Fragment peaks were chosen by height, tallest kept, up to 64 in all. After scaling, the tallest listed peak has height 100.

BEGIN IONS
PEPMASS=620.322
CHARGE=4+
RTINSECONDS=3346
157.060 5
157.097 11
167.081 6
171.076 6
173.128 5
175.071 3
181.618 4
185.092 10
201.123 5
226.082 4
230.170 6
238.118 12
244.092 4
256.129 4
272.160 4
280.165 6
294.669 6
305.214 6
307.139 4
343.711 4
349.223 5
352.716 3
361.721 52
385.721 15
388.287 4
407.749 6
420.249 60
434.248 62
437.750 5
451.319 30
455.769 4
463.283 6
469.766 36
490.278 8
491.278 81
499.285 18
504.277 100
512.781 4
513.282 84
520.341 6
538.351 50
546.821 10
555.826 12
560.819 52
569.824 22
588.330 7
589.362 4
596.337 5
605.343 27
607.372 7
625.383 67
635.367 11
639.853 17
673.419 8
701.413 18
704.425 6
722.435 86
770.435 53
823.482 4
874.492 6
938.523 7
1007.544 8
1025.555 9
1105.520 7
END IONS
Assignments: 451.319 y1 +K[+304.2071], 538.351 y2 +S, 625.383 y3 +S, 722.435 y4 +P, 361.721 y4++, 823.482 y5 +T, 491.278 b2 +[+304.2071]-DA, 588.330 b3 +P, 701.413 b4 +I, 520.341 y2-H2O, 607.372 y3-H2O, 704.425 y4-H2O, 352.716 y4-H2O++, 770.435 b5-H3PO4, 938.523 b7-H3PO4, 1025.555 b8-H3PO4, 1105.520 b8-H2O, 463.283 a2, 673.419 a4, 157.060 SS-H2O internal, 157.097 PS-CO internal, 167.081 PS-H2O internal, 173.128 SI-CO internal, 175.071 SS internal, 185.092 PS internal, 201.123 SI internal, 238.118 PAS-H2O internal, 256.129 PAS internal, 272.160 ASI internal, 305.214 tag ion
Top candidate: [+304.2071]-DAPIS[+79.9663]PASIASSSSTPSSK[+304.2071]
Confidence in the match: near certain, 99%
Backbone bonds with an ion: 8 of 18
Protein match: Transducin-like enhancer protein 4 (TLE4, Q04727)
Position in protein: 288-306
Taxon: Homo sapiens
Residues whose order the peaks leave open: D1-A2, S5-S14

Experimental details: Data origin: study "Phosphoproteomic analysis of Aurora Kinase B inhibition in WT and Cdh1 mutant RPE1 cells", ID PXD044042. The sample was taken from Homo sapiens. Recorded for this sample: strain: RPE1; material: cells; tmt mix: wild type and Cdh1 mutant, barasertib and untreated. The peptides result from digestion with trypsin. For these measurements the instrument was Orbitrap Eclipse and fragmentation was done by HCD.